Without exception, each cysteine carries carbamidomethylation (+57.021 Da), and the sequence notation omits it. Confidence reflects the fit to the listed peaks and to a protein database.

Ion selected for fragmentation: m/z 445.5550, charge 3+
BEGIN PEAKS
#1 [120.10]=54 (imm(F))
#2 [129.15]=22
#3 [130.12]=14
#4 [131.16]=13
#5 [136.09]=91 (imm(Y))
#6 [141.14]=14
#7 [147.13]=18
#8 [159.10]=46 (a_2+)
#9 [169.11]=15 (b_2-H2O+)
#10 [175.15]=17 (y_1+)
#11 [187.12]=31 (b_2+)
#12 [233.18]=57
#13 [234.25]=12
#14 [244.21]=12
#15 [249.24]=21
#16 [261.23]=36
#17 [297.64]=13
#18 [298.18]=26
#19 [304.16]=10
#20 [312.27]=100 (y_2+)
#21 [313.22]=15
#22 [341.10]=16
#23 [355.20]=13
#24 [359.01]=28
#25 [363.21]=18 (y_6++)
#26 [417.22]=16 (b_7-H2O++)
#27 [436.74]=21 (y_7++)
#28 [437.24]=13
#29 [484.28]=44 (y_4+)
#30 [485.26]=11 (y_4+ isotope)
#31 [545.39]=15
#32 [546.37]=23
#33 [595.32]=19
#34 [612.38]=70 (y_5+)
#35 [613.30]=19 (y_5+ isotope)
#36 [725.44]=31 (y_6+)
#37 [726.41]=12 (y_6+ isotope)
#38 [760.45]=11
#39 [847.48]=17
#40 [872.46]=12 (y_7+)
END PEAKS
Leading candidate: EGYIFLQGDHR
Certainty: confident
Mods: none
Elemental formula: C60H87N17O18
Theoretical neutral mass: 1333.6415 Da
Mass error: +1.3 ppm
Bonds covered: 7 of 10
Species: Nitrosopumilus maritimus

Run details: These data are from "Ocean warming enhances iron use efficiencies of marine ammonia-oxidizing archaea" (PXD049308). Sample organism: Nitrosopumilus maritimus SCM1. Recorded for this sample: strain: SCM1; material: whole cells; medium: trace metal clean medium with 1 mM ammonia. Proteins were cut into peptides with trypsin. Mass spectrometer: Orbitrap Fusion. Fragment tolerance: 0.5 m/z.